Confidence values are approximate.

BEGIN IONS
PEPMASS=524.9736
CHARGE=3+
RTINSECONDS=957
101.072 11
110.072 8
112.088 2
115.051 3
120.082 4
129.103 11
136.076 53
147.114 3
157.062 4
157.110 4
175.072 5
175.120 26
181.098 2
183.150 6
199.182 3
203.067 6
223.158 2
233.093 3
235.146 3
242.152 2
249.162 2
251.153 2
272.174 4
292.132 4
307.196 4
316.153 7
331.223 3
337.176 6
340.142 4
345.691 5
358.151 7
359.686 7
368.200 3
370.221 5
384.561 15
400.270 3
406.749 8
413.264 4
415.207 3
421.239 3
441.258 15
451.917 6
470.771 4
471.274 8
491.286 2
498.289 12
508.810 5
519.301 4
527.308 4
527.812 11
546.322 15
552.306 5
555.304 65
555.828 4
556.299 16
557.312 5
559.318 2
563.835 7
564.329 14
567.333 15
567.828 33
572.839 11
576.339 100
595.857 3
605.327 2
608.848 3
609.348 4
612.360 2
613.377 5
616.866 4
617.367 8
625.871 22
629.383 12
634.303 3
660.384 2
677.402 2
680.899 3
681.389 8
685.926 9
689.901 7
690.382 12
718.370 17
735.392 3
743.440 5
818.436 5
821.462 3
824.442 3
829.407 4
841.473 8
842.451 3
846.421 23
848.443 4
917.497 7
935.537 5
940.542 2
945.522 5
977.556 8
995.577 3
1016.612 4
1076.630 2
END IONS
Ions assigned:
Q immonium	101.072
y1-H2O	129.103
y1	147.114
a2	175.072
b2	203.067
b3	316.153
y4	491.286
y9++	508.810
p-NH3+++	519.301
y10-H2O++	563.835
y10-NH3++	564.329
y10++	572.839
y5	605.327
y11++	629.383
y12++	685.926
y13++	743.440
y9	1016.612
Peptide: SDLIQAVKLNSKEK
Conf.: fairly high, 90%
Mods: none
Mass error: +6.8 ppm
Intensity explained: 14%
Bonds covered: 8 of 13
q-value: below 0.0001
From protein: Cystathionine beta-lyase protein involved in aluminum resistance (DEACI_2612, A0A8S0WZG9)
Location: 325-338
Species: Acididesulfobacillus acetoxydans
Neutral mass: 1571.899 Da
Probable co-eluting peptide: GYHLYVGGNGGVKPR, charge 3, m/z 525.28; its peaks: y1 175.120, y2 272.174, b3 358.151, y3 400.270, y6 613.377, b5 634.303, y9 841.473, y10 940.542

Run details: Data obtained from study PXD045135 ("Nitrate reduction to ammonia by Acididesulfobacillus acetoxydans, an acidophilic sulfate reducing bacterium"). Organism of origin: Acididesulfobacillus acetoxydans. The sample: strain: DSM 29876; material: cells; medium: anoxic basal medium with glycerol and yeast extract; time: mid-exponential phase; treatment: nitrate as electron acceptor (20 mM nitrate). The digest was prepared with trypsin. Spectra from Orbitrap Exploris 480, fragmentation method HCD.